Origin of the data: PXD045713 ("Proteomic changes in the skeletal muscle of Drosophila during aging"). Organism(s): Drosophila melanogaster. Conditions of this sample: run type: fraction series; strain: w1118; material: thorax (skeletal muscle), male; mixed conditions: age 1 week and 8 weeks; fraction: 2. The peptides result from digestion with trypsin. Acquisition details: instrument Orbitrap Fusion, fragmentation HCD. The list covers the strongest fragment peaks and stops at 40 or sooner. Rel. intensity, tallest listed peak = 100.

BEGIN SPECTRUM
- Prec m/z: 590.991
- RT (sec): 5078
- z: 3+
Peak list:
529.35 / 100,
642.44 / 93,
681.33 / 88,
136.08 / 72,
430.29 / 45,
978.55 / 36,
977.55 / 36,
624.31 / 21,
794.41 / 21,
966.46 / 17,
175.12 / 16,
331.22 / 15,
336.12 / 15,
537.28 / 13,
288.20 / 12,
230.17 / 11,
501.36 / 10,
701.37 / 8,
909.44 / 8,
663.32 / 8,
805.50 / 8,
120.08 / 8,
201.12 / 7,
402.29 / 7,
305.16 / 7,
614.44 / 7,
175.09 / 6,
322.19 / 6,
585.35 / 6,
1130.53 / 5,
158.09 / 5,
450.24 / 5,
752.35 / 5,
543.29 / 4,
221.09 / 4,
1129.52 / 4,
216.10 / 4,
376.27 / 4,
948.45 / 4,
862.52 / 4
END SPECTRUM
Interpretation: [TMT6plex]-TVVLYGDLGSSQFR
How sure: firm, 99%
Molecular formula: C77[13C]4H128N19[15N]O24
Backbone bonds with an ion: 13 of 13
Taxon: Drosophila melanogaster
Residues the ladder does not order: none
Peaks accounted for: 120.08 F immonium, 136.08 Y immonium, 158.09 y1-NH3, 175.12 y1, 216.10 int SQ, 221.09 int YG, 230.17 cleaved tag, 305.16 y2-NH3, 322.19 y2, 331.22 b1, 336.12 int YGD, 402.29 a2, 430.29 b2, 450.24 y3, 501.36 a3, 529.35 b3, 537.28 y4, 614.44 a4, 624.31 y5, 642.44 b4, 663.32 y6-H2O, 681.33 y6, 794.41 y7, 805.50 b5, 862.52 b6, 909.44 y8, 948.45 y9-H2O, 966.46 y9, 977.55 b7, 978.55 b7 M+1, 1129.52 y10, 1130.53 y10 M+1